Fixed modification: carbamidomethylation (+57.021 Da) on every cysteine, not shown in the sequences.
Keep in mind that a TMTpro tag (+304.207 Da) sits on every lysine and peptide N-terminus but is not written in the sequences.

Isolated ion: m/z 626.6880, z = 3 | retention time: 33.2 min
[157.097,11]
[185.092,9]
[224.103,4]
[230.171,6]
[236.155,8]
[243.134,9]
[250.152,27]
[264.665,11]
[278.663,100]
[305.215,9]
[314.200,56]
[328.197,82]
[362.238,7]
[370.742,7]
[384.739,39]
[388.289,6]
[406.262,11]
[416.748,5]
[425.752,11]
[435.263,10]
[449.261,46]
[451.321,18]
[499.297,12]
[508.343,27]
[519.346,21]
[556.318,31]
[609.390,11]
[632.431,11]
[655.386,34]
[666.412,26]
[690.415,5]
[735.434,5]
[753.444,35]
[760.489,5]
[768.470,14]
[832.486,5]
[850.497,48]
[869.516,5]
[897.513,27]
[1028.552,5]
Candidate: GHGVLEMPSGTGK
Match probability: 99%
Runners-up: none close
Molecular formula: C69[13C]14H138N18[15N]4O24S
Precursor mass error: +5.1 ppm
Intensity explained: 80%
Cleavages seen: 12 of 12
Protein match: General transcription and DNA repair factor IIH helicase subunit XPD (ERCC2, P18074)
Residues: 36-48
Species: Homo sapiens
Precursor neutral mass: 1877.042 Da
Peak assignments: 157.097 is GV internal; 185.092 is PS internal; 243.134 is LE internal; 250.152 is b2^2; 278.663 is b3^2; 305.215 is whole tag; 328.197 is b4^2; 362.238 is b1; 384.739 is b5^2; 416.748 is y6-H2O^2; 425.752 is y6^2; 449.261 is b6^2; 451.321 is y1; 499.297 is b2; 508.343 is y2; 556.318 is b3; 609.390 is y3; 655.386 is b4; 666.412 is y4; 735.434 is y5-H2O; 753.444 is y5; 768.470 is b5; 832.486 is y6-H2O; 850.497 is y6; 869.516 is a6; 897.513 is b6; 1028.552 is b7

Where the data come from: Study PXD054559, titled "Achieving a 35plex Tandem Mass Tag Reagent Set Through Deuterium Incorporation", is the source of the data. The analysed material came from Homo sapiens. Sample conditions: material: cells. Digestion enzyme: trypsin. The fragments were produced by HCD.